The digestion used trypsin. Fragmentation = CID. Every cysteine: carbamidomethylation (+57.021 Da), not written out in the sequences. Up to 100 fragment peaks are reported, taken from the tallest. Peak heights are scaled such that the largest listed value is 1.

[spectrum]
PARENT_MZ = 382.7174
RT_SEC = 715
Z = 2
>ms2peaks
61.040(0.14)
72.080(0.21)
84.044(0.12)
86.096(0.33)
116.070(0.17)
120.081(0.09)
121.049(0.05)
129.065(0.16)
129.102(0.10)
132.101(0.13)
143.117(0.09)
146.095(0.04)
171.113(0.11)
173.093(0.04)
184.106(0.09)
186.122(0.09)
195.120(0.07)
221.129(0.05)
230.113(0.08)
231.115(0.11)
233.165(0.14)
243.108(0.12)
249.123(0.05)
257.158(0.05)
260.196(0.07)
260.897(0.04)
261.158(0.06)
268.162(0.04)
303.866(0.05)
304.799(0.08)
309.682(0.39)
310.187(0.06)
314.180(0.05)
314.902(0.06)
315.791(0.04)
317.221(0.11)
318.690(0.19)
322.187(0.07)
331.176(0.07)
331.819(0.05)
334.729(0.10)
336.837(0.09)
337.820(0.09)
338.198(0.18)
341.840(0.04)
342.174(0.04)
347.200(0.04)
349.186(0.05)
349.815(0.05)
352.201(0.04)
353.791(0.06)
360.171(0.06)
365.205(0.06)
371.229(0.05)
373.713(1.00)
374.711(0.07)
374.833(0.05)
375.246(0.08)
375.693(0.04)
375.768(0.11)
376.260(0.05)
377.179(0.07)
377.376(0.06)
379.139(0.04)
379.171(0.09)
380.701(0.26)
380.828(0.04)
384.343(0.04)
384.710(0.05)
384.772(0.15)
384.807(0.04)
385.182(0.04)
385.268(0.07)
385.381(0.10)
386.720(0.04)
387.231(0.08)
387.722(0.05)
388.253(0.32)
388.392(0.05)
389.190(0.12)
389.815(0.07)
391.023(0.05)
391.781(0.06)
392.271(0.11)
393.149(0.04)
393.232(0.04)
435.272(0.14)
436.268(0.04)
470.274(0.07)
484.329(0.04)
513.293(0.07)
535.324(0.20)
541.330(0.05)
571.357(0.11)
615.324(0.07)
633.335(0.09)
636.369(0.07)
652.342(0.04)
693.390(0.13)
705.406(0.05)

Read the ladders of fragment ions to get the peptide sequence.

The precursor's neutral mass is 763.420 Da, given m/z 382.7174 and charge 2+.

y ladder (C-terminus first), start = water + proton (19.018):
y1 132.101: +113.083 = L/I
y2 260.196: +128.095 = K
y3 317.221: +57.025 = G
y4 388.253: +71.032 = A
y5 535.324: +147.071 = F
y6 636.369: +101.045 = T
y7 693.390: +57.021 = G
Difference between MH+ and the last y ion: 71.04 = A

The b ladder begins at 1.007 (a proton) and is read from the N-terminus:
b(n) 129.065: +128.058 = a mass that would fit Q, or A + G
b(n) 230.113: +101.048 = T
b(n) 377.179: +147.066 = F
b(n) 633.335: +256.156 = a mass that would fit K + Q
End of the b ladder to MH+ - H2O: 113.08 = L/I

We match the spectrum to AGTFAGKI, calculated mass 763.423 Da. The mass differences alone cannot distinguish L from I.

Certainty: confident, 99%
Annotated peaks: 86.096 Imm-L/I | 120.081 Imm-F | 129.065 b2 | 132.101 y1 | 230.113 b3 | 257.158 int AGK | 260.196 y2 | 268.162 y5²⁺ | 309.682 y6-H2O²⁺ | 317.221 y3 | 318.690 y6²⁺ | 338.198 y7-H2O²⁺ | 347.200 y7²⁺ | 349.186 a4 | 371.229 y4-NH3 | 373.713 prec-H2O²⁺ | 377.179 b4 | 388.253 y4 | 535.324 y5 | 615.324 b7-H2O | 633.335 b7 | 636.369 y6 | 693.390 y7